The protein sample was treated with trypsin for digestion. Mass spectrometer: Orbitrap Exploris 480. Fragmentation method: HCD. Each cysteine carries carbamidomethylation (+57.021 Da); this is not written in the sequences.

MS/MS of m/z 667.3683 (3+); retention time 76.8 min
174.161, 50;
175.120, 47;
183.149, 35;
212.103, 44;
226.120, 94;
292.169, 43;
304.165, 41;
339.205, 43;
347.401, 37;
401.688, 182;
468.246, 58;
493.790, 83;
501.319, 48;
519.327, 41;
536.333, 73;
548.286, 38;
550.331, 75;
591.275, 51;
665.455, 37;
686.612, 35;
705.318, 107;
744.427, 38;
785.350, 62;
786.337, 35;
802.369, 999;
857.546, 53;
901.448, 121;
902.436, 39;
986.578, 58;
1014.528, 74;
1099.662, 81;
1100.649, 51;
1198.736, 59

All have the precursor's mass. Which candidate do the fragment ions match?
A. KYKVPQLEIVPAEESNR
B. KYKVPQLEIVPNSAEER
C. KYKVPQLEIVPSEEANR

B, KYKVPQLEIVPNSAEER. Count the b and y ions that match: 14 for A, 16 for B and 14 for C.

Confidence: 0.99
Peak identities: 175.120 y1 | 212.103 int(PN) | 226.120 int(PQ) | 292.169 b2 | 304.165 y2 | 339.205 int(PQL) | 401.688 y7²⁺ | 468.246 int(PQLE) | 493.790 b8²⁺ | 501.319 b4-H2O | 519.327 b4 | 550.331 b9²⁺ | 591.275 y5 | 705.318 y6 | 744.427 b6 | 785.350 y7-NH3 | 802.369 y7 | 901.448 y8 | 986.578 b8 | 1014.528 y9 | 1099.662 b9 | 1198.736 b10